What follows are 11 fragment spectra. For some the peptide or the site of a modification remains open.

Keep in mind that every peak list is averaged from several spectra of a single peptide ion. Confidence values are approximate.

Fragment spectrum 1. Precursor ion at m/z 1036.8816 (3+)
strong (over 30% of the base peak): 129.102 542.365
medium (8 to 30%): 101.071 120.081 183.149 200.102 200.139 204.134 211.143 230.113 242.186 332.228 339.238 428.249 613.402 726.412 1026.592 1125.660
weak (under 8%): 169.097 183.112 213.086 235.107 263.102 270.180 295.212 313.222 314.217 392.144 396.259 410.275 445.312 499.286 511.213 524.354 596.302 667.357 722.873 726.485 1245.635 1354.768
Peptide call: LDANLK[+8.0142]DFEAQLASTETQVGNELAPLKGK
Estimated probability: 90%
Marked peaks: immonium Q (101.071) | immonium F (120.081) | y1-H2O (129.102) | y2 (204.134) | y3-H2O (314.217) | y3 (332.228) | int PLK (339.238) | int DFE (392.144) | int PLKG (396.259) | int APLK (410.275) | y4 (445.312) | y5 (542.365) | y6 (613.402) | y7 (726.485) | y10 (1026.592) | y11 (1125.660) | y13 (1354.768)

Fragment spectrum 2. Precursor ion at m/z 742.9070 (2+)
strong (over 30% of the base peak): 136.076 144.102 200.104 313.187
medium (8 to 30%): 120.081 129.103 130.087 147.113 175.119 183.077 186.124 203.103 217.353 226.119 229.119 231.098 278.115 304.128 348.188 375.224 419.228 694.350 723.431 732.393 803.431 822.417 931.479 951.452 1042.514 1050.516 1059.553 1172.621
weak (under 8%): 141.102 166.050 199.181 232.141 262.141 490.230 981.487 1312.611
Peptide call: AQIIQQAGNSVLS[+27.9949]K
Estimated probability: 99%
Marked peaks: y1-H2O (129.103) | y1-NH3 (130.087) | y1 (147.113) | b2-NH3 (183.077) | b2 (200.104) | y2 (262.141) | b3 (313.187) | y3 (375.224) | y7 (732.393) | y8 (803.431) | y9 (931.479) | y10-NH3 (1042.514) | y10 (1059.553) | y11 (1172.621)

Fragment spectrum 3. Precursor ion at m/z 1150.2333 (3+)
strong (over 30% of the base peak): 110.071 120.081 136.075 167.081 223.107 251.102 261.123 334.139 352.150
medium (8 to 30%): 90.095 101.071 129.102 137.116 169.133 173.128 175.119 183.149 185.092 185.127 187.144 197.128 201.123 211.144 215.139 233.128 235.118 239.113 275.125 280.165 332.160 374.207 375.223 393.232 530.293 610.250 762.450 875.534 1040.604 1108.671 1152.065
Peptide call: SYTLPSLPYAYDALEPHFDK[+8.0142]QTMEIHHTK[+8.0142]
Estimated probability: 60%
Other candidates: something else, probability 40%
Marked peaks: immonium Q (101.071) | immonium H (110.071) | immonium Y (136.075) | y1-H2O (137.116) | int PS-H2O (167.081) | int SL-CO (173.128) | int LP-CO (183.149) | int PS (185.092) | int AL (185.127) | int TL-CO (187.144) | int TL-H2O (197.128) | int SL (201.123) | int LP (211.144) | int TL (215.139) | a2 (223.107) | int PY-CO (233.128) | int PH (235.118) | int HT (239.113) | b2 (251.102) | int PY (261.123) | int HH (275.125) | int PYA (332.160) | b3-H2O (334.139) | b3 (352.150) | int LPY (374.207) | y3-H2O (375.223) | y3 (393.232) | y4 (530.293) | int PYAYD (610.250)

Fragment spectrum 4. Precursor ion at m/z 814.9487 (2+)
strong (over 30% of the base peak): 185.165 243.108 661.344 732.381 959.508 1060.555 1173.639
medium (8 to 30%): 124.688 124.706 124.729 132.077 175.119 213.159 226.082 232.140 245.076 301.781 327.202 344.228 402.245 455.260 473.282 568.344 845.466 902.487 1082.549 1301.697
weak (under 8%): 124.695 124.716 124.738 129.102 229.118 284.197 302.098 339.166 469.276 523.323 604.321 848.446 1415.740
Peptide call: VINQLTGGLAGMAK[+43.0058]GR
Estimated probability: 90%
Marked peaks: y1 (175.119) | a2 (185.165) | b2 (213.159) | y2 (232.140) | b3 (327.202) | b4 (455.260) | b5 (568.344)

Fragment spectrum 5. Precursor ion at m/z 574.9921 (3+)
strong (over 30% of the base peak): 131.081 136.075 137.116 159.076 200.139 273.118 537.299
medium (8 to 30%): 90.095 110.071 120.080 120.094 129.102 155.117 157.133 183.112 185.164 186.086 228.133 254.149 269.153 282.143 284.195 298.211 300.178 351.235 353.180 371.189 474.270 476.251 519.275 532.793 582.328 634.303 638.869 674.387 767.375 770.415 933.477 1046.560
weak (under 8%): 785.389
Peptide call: SANIALVLYK[+8.0142]DGER[+10.0083]R
Estimated probability: 60%
Other candidates: something else, probability 40%
Marked peaks: a2 (131.081) | immonium Y (136.075) | b2 (159.076) | b3 (273.118) | int ALV (284.195) | int IAL (298.211) | int GER[+10.0083] (353.180) | y8-NH3++ (519.275)

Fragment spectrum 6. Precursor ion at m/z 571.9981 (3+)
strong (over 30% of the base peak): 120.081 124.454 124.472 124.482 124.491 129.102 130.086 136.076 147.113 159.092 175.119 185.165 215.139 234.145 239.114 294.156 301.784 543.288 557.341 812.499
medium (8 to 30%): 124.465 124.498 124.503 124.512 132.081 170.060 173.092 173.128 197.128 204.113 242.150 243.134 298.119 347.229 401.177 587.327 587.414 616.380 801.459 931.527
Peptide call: WQTHLINPHII[+14.0157]LSK
Estimated probability: 90%
Marked peaks: y1-H2O (129.102) | y1-NH3 (130.086) | y1 (147.113) | immonium W (159.092) | y2 (234.145) | b2-NH3 (298.119) | y3 (347.229) | y5 (587.414)

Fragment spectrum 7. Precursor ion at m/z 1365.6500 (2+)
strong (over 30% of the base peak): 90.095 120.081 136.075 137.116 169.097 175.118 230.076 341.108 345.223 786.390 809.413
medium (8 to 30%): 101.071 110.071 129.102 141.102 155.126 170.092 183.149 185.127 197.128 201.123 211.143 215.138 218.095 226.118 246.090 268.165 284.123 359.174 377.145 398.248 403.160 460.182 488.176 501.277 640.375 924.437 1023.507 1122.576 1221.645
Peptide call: TFDN[+0.9840]GVIC[+57.0215]ASEQSVVVVDSVYDAVR
Estimated probability: 70%
Other candidates: TFDNGVIC[+57.0215]ASEQ[+0.9840]SVVVVDSVYDAVR, probability 20%
The site of the modification is ambiguous.
Marked peaks, assuming the first: immonium Q (101.071) | immonium F (120.081) | immonium Y (136.075) | y1 (175.118) | y3 (345.223) | y7 (809.413) | y8 (924.437) | y9 (1023.507) | y10 (1122.576) | y11 (1221.645)

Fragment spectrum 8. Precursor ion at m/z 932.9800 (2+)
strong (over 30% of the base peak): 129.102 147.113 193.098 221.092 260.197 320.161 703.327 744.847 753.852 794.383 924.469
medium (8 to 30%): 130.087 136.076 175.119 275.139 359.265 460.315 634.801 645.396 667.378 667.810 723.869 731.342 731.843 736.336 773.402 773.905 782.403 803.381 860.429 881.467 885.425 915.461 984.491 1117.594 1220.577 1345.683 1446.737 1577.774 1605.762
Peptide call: GYVVTNNHVVDNATVIK with a sodium ion in place of a proton (+21.982 Da) (unlocalised)
Estimated probability: 99%
Marked peaks: y1-H2O (129.102) | y1-NH3 (130.087) | immonium Y (136.076) | y1 (147.113) | a2 (193.098) | b2 (221.092) | y2 (260.197) | b3 (320.161) | y3 (359.265) | y4 (460.315) | y6 (645.396) | b12++ (667.810) | b13++ (703.327) | y13++ (723.869) | b7-NH3 (731.342) | b14-H2O++ (744.847) | b14++ (753.852) | y14++ (773.402) | y14++ 13C (773.905) | y7 (782.403) | b15-H2O++ (794.383) | b15++ (803.381) | y8 (881.467) | b8 (885.425) | precursor-NH3++ (924.469) | b9 (984.491) | y10 (1117.594) | b11 (1220.577) | y12 (1345.683) | y13 (1446.737) | a15 (1577.774) | b15 (1605.762)

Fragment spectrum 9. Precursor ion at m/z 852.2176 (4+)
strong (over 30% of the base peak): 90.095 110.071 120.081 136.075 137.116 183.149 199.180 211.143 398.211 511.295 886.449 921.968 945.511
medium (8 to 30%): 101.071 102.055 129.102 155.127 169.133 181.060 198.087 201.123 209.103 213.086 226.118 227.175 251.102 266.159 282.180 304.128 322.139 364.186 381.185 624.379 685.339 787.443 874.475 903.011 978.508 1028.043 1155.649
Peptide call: LIEEEALK[+8.0142]ENTQEVHAIVPVPIASYLLNEK[+8.0142]
Estimated probability: 90%
Marked peaks: immonium Q (101.071) | immonium E (102.055) | immonium H (110.071) | immonium Y (136.075) | y1-H2O (137.116) | y1 (155.127) | int PI-CO (183.149) | a2 (199.180) | int HA (209.103) | int PI (211.143) | b2 (227.175) | int SY (251.102) | y2-H2O (266.159) | int PIA (282.180) | int ASY-H2O (304.128) | int ASY (322.139) | int SYL (364.186) | y3-NH3 (381.185) | y3 (398.211) | y4 (511.295) | y5 (624.379) | b6 (685.339) | y6 (787.443) | y7 (874.475) | b15++ (886.449) | b16++ (921.968) | y8 (945.511) | b17++ (978.508) | b18++ (1028.043) | y10 (1155.649)

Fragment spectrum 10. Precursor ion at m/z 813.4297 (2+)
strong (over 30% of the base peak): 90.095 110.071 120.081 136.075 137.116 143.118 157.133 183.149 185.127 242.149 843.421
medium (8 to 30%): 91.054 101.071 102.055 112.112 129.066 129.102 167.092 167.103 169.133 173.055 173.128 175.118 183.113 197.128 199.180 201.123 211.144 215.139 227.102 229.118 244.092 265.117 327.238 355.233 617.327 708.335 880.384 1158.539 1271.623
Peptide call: AIGIISNNPEFADVR[+10.0083]
Estimated probability: 90%
Marked peaks: immonium E (102.055) | immonium F (120.081) | a2 (157.133) | b2 (185.127) | b3 (242.149) | a4 (327.238) | b4 (355.233) | y5 (617.327) | y7 (843.421) | y10 (1158.539) | y11 (1271.623)

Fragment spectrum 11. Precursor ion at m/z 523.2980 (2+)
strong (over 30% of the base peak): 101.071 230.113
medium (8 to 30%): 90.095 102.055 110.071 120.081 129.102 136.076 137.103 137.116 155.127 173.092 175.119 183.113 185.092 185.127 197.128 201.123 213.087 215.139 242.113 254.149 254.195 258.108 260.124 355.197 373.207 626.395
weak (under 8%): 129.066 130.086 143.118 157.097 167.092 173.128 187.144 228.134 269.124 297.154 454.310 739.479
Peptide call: [+57.0215]-AE[+57.0215]ITASLVK
Estimated probability: 50%
Other candidates: [+57.0215]-AEITASLVK[+57.0215], probability 5%; something else, probability 45%
The site of the modification is ambiguous.
Marked peaks, assuming the first: a1 (101.071) | b1 (129.066) | y1-H2O (129.102) | y1-NH3 (130.086) | y4-NH3++ (215.139) | int TAS-H2O (242.113) | int TAS (260.124) | int ITAS (373.207)

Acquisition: Biological source: Escherichia coli. Fragmentation type: HCD.